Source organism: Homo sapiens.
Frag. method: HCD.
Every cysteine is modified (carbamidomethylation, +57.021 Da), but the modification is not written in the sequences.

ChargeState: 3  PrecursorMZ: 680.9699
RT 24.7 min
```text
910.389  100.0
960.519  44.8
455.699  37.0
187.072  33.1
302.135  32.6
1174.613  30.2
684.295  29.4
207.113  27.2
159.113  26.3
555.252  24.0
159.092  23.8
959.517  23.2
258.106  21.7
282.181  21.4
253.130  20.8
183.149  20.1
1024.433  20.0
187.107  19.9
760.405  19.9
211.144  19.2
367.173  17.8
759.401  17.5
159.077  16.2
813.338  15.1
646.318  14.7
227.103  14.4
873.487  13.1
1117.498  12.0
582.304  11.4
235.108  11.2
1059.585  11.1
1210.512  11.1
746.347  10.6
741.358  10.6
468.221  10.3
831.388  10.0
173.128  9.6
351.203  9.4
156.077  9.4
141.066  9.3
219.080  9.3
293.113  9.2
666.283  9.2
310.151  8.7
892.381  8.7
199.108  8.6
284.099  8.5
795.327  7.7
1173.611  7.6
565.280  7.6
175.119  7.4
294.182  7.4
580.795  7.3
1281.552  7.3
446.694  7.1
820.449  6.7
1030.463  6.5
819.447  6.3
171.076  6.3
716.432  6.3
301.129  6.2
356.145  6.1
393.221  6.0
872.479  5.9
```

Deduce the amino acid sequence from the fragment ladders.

The precursor, m/z 680.9699 with charge state 3+, has neutral mass 2039.888 Da.

y series read C-terminus first; origin at water plus a proton (19.018):
y1 156.077: +137.059 = H
y2 253.130: +97.053 = P
y3 310.151: +57.021 = G
y4 367.173: +57.022 = G
y5 468.221: +101.048 = T
y6 555.252: +87.031 = S
y7 684.295: +129.043 = E
y8 813.338: +129.043 = E
y9 910.389: +97.051 = P
y10 1024.433: +114.044 = N
y11 1210.512: +186.079 = W
y12 1281.552: +71.040 = A
Last y ion to whole peptide (MH+): 759.34 = residues not identified by this step

In the b series, reading runs from the N-terminus and begins at a proton (1.007):
b? 187.072: +186.065 = possibly W, or A + D, or E + G
b? 258.106: +71.034 = A
b? 831.388: +573.282 = residues not identified by this step

From b 258.106, y 1281.552 and the neutral mass: 502.24 = residues not identified by this step

What the steps support is <gap 186.065>A<gap 502.24>AWNPEESTGGPH; they leave the rest open.

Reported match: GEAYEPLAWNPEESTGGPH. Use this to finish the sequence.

186.065 Da is GE, whose residues add up to 186.064.
502.24 Da is YEPL, whose residues add up to 502.243.
Whole peptide: calculated 2039.886 Da, measured 2039.888.

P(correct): 0.99
Identified fragments: 156.077 (y1), 159.077 (a2), 159.092 (imm W), 183.149 (int. PL-CO), 187.072 (b2), 199.108 (int. EP-CO), 207.113 (int. AY-CO), 211.144 (int. PL), 227.103 (int. EP), 235.108 (int. AY), 253.130 (y2), 258.106 (b3), 282.181 (int. PLA), 293.113 (int. YE), 301.129 (int. WN), 310.151 (y3), 356.145 (int. PEE), 367.173 (y4), 446.694 (y9-H2O^2+), 455.699 (y9^2+), 468.221 (y5), 555.252 (y6), 582.304 (int. PLAWN), 666.283 (y7-H2O), 684.295 (y7), 746.347 (y14^2+), 795.327 (y8-H2O), 813.338 (y8), 831.388 (b8), 892.381 (y9-H2O), 910.389 (y9), 1024.433 (y10), 1210.512 (y11), 1281.552 (y12)